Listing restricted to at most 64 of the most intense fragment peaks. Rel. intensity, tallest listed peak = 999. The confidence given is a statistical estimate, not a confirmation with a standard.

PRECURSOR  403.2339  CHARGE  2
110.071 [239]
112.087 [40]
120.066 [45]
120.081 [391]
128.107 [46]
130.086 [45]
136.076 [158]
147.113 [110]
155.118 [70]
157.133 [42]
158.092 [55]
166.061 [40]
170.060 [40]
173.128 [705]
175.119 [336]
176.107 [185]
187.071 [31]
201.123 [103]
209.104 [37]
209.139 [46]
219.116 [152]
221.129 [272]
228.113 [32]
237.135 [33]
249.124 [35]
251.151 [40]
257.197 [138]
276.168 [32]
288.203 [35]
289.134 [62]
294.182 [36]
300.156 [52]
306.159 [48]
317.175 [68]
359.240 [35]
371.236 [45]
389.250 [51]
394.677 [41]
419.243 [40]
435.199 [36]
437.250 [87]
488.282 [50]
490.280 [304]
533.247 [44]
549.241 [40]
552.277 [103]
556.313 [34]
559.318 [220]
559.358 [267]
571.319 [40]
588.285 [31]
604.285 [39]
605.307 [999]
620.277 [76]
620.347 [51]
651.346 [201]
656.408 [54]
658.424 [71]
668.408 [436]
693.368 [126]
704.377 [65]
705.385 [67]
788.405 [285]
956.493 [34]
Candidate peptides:
- M[Oxidation]VGIITR (0.90)
Formula: C34H64N10O10S; Calculated mass: 804.4528 Da; Intensity explained: 13%; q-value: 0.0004; Precursor neutral mass: 804.453 Da
Fragment ions: 175.119: y1, 276.168: y2, 389.250: y3, 559.358: y5, 658.424: y6, 158.092: y1-NH3, 219.116: a2, 371.236: prec-CH4SO^2+, 112.087: Imm-R-NH3

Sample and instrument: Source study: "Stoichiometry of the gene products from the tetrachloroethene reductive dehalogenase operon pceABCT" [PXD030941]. Cell-free extracts and soluble and membrane fractions from cultures grown on H2 with tetrachloroethene were analysed by discovery shotgun proteomics. These runs guided peptide selection for a targeted, heavy-peptide quantification. Cleavage enzyme: trypsin. Recorded on Orbitrap Exploris 480.